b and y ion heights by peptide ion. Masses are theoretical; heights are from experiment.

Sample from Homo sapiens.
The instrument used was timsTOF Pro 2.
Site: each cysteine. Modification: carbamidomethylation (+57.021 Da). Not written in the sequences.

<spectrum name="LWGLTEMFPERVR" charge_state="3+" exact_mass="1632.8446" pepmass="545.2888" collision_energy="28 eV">
<mz_values>667.848 559.331 582.795 760.888 934.493 300.171 639.337 357.192 803.452 656.384</mz_values>
<intensity_values>100 50 50 50 34 28 24 16 16 11</intensity_values>
<annotation>"y11^2+" "y4" "y9^2+" "y12^2+" "y7" "b2" "y10^2+" "b3" "y6" "y5"</annotation>
</spectrum>

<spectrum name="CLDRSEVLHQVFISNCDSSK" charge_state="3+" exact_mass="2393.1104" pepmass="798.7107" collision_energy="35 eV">
<mz_values>619.801 799.411 669.335 1124.510 389.149 711.328 1003.492 742.869 1110.536 973.477 1037.478 797.309 1156.530 910.393 1057.462 710.277 632.282 761.325 321.177 555.772 1284.589 860.393</mz_values>
<intensity_values>100 54 43 43 37 37 35 33 32 31 30 30 30 23 23 22 21 20 19 19 17 15</intensity_values>
<annotation>"b10^2+" "b13^2+" "b11^2+" "b19^2+" "b3" "y12^2+" "y17^2+" "b12^2+" "b9" "b8" "b17^2+" "y7" "y10" "y8" "y9" "y6" "b5" "b6" "y3" "b9^2+" "y11" "b7"</annotation>
</spectrum>

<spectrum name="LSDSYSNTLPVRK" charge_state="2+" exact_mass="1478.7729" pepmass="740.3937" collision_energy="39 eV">
<mz_values>1279.664 316.150 1077.605 303.214 499.335 713.467 612.419 868.368 914.542 1164.637 653.278 1177.573 1366.696 827.510 403.182 981.452 566.246</mz_values>
<intensity_values>100 90 90 76 75 70 62 62 61 59 51 50 50 41 39 37 28</intensity_values>
<annotation>"y11" "b3" "y9" "y2" "y4" "y6" "y5" "b8" "y8" "y10" "b6" "b11" "y12" "y7" "b4" "b9" "b5"</annotation>
</spectrum>

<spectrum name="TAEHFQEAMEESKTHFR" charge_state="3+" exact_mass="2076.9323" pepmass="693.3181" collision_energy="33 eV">
<mz_values>452.735 1033.506 582.777 560.294 820.380 888.910 775.421 688.389 953.431 322.187 586.262 714.321 810.354 439.194 459.246 1045.441 1303.526 914.400 843.363 904.464 695.783 1390.558</mz_values>
<intensity_values>100 71 62 55 54 48 42 40 39 36 36 35 30 29 28 28 28 22 22 12 5 5</intensity_values>
<annotation>"y7^2+" "y8" "y9^2+" "y4" "y13^2+" "y14^2+" "y6" "y5" "y15^2+" "y2" "b5" "b6" "b14^2+" "b4" "y3" "b9" "b11" "b8" "b7" "y7" "b12^2+" "b12"</annotation>
</spectrum>

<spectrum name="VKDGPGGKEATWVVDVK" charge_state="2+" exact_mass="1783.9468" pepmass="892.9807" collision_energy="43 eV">
<mz_values>1226.616 361.208 745.424 343.198 739.410 559.345 1046.552 939.489 460.277</mz_values>
<intensity_values>100 92 86 82 82 81 57 48 46</intensity_values>
<annotation>"b12" "y3" "y6" "b3" "b8" "y5" "y9" "b10" "y4"</annotation>
</spectrum>

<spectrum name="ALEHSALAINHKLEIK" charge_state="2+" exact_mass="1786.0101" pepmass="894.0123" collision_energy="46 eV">
<mz_values>1336.795 630.419 994.604 1020.547 1249.763 722.383 502.324 793.420 1157.606 451.230 906.504 538.262 1178.726 389.239 881.520 1285.701 609.299 1065.641 1473.854</mz_values>
<intensity_values>100 87 87 87 87 86 82 72 71 70 65 58 54 50 50 50 47 46 21</intensity_values>
<annotation>"y12" "y5" "y8" "b10" "y11" "b7" "y4" "b8" "b11" "b4" "b9" "b5" "y10" "y3" "y7" "b12" "b6" "y9" "y13"</annotation>
</spectrum>

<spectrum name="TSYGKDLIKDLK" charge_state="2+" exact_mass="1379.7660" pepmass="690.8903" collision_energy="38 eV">
<mz_values>1234.668 260.197 375.224 765.378 503.319 652.294 972.609 616.403 1279.726 537.267 1029.630 1192.694 878.462 729.487 844.514 1121.584</mz_values>
<intensity_values>100 67 56 53 48 48 46 44 43 36 32 28 23 18 12 6</intensity_values>
<annotation>"b11" "y2" "y3" "b7" "y4" "b6" "y8" "y5" "y11" "b5" "y9" "y10" "b8" "y6" "y7" "b10"</annotation>
</spectrum>

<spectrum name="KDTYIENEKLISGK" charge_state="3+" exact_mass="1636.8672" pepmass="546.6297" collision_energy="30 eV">
<mz_values>697.880 565.824 647.356 561.277 509.282 621.324 674.361 774.472 746.388 508.240 755.393 244.129 517.334 645.429 617.819 291.166 750.367 1130.642 1017.557 1121.547 888.515 404.250 993.452</mz_values>
<intensity_values>100 51 51 50 44 38 34 33 33 32 32 30 30 28 27 26 23 18 17 14 13 11 5</intensity_values>
<annotation>"y12^2+" "y10^2+" "y11^2+" "b9^2+" "y9^2+" "b5" "b11^2+" "y7" "b13^2+" "b4" "y13^2+" "b2" "y5" "y6" "b10^2+" "y3" "b6" "y10" "y9" "b9" "y8" "y4" "b8"</annotation>
</spectrum>